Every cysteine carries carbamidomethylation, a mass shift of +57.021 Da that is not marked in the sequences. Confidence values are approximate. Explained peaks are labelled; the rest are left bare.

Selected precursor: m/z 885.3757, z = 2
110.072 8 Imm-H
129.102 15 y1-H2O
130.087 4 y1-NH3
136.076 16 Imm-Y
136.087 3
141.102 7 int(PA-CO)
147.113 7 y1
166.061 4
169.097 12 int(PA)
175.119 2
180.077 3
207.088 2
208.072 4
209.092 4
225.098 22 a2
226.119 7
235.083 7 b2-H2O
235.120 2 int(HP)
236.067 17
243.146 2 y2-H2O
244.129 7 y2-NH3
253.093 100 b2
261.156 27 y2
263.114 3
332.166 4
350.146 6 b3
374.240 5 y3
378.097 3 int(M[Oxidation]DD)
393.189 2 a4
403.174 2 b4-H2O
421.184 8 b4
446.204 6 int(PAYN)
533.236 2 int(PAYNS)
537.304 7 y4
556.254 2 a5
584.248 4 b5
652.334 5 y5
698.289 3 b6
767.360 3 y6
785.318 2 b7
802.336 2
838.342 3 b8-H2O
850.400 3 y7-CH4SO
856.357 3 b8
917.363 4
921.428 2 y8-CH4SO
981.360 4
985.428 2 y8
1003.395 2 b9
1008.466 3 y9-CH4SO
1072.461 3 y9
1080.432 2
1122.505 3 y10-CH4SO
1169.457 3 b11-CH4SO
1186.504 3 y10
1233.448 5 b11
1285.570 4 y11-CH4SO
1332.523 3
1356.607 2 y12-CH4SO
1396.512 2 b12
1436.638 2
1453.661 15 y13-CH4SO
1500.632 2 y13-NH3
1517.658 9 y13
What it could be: {"DHPAYNSAM[Oxidation]DDYINK": "99%"}
Modifications: oxidation on M9 | Chemical formula: C75H108N20O28S | Calculated mass: 1768.7363 Da | Mass error: +0.3 ppm | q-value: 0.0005 | Order taken from the database: D1-H2

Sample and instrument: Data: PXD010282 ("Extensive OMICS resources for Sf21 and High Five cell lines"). Species listed for the study: Spodoptera frugiperda and Trichoplusia ni. Conditions of this sample: strain: Sf21; material: cells; extract: tryptic peptides, high pH reversed-phase prefractionated; method: MaxQuant Andromeda peak list, HCD FTMS. Proteins were subjected to digestion with trypsin. The software merged each recognised isotope cluster into one peak at charge 1.